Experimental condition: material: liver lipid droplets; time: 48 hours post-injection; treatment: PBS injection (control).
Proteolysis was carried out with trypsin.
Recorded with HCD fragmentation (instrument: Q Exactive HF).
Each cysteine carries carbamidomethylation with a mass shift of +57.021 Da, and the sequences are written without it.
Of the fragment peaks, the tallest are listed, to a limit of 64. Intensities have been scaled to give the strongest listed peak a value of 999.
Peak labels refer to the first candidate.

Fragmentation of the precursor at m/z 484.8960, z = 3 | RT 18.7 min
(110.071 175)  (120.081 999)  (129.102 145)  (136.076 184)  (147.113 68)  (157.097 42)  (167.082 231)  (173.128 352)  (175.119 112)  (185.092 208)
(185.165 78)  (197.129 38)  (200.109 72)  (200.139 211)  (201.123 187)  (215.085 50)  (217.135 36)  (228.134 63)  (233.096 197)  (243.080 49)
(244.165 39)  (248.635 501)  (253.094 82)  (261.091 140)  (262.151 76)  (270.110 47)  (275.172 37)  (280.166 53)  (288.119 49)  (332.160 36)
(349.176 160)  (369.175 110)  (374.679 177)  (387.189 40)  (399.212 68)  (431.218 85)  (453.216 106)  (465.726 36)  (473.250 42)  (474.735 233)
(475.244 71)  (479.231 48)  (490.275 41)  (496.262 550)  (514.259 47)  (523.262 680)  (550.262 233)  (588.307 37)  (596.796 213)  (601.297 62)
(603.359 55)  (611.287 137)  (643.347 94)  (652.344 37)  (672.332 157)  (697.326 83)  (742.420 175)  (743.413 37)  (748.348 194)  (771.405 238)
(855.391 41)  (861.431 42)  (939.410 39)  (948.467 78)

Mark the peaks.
[(175.119, "y1 +R"), (262.151, "y2 +S"), (399.212, "y3 +H"), (200.109, "y3 2+"), (496.262, "y4 +P"), (248.635, "y4 2+"), (611.287, "y5 +D"), (748.348, "y6 +H"), (374.679, "y6 2+"), (861.431, "y7 +L"), (431.218, "y7 2+"), (948.467, "y8 +S"), (474.735, "y8 2+"), (523.262, "y9 2+ +P"), (349.176, "y9 3+"), (596.796, "y10 2+ +F"), (261.091, "b2 +EM"), (479.231, "y4-NH3"), (465.726, "y8-H2O 2+"), (514.259, "y9-H2O 2+"), (243.080, "b2-H2O"), (939.410, "b8-H2O"), (233.096, "a2"), (157.097, "internal PS-CO"), (167.082, "internal PS-H2O"), (173.128, "internal SL-CO"), (185.092, "internal PS"), (201.123, "internal SL"), (253.094, "internal HD"), (332.160, "internal FPS"), (550.262, "internal PSLHD"), (110.071, "immonium H"), (120.081, "immonium F")]

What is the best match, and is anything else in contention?
EMFPSLHDPHSR - 0.99